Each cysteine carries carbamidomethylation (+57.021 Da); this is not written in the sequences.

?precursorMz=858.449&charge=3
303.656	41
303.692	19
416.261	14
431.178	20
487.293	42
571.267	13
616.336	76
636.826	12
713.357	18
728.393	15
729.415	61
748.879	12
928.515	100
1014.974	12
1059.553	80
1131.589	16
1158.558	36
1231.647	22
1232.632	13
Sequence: SDLDLAKAQSELATAMAQLEAIQR 0.65; or SDIDLAKAQSELATAMAQLEAIQR 0.25
Neutral mass: 2572.325 Da
Fragment matches, assuming the first:
928.52 y8
1059.55 y9
616.34 y5
729.42 y6
487.29 y4
1158.56 b11
1231.65 y11
431.18 b4
713.36 b14-H2O++
416.26 y3
571.27 b11-NH3++
748.88 b15-H2O++

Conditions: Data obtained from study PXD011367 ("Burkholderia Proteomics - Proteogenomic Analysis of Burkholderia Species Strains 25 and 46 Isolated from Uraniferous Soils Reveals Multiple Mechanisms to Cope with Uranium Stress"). The sample was sourced from Burkholderia sp. H5.7(2011). Recorded for this sample: strain: SRS-46; genome: SAMN08567954; material: cells; treatment: untreated (no uranium); dose: 0 µM uranium; time: 1 day; medium: 4 M medium with 0.04% yeast extract. The proteins were cleaved with trypsin. Mass spectrometer: Q Exactive.